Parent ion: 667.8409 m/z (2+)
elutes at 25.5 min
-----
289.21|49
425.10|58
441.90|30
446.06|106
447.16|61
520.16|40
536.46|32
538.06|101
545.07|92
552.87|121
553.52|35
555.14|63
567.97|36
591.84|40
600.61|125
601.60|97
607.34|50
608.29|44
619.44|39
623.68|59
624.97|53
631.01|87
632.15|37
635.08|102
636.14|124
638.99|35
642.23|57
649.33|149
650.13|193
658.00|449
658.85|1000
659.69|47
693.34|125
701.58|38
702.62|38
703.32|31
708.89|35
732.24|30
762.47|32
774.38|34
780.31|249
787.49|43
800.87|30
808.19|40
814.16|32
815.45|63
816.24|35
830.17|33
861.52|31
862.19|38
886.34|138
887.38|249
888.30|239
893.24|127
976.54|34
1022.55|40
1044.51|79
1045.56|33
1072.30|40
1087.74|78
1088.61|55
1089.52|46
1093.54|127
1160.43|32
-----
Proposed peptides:
1. QIAELSGGEFQR (99%)
Formula: C57H91N17O20
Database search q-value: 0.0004
Source protein: Zinc transport system ATP-binding protein (C8U37_10215, A0A2T5IQ06)
Position in protein: 136-147
Neutral mass: 1333.667 Da
Order not shown by the fragments: Q1-I2, A3-E4, G8-Q11
Ions assigned: 425.10 = b4-NH3, 538.06 = b5-NH3, 555.14 = b5, 636.14 = y5, 642.23 = b6, 658.85 = precursor-H2O++, 693.34 = y6, 780.31 = y7, 893.24 = y8, 1093.54 = y10, 1160.43 = b11

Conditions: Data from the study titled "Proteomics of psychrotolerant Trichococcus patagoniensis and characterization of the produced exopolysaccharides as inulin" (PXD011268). Species: Trichococcus patagoniensis. Recorded for this sample: strain: DSM 18806T; material: cells; treatment: growth at 0 °C; extract: French press lysate, in-gel tryptic digest; fraction: gel slice c. The peptides come from proteins digested with trypsin. Fragmentation by CID; spectra measured on LTQ Orbitrap. MS2 resolution: low (0.5 m/z tolerance).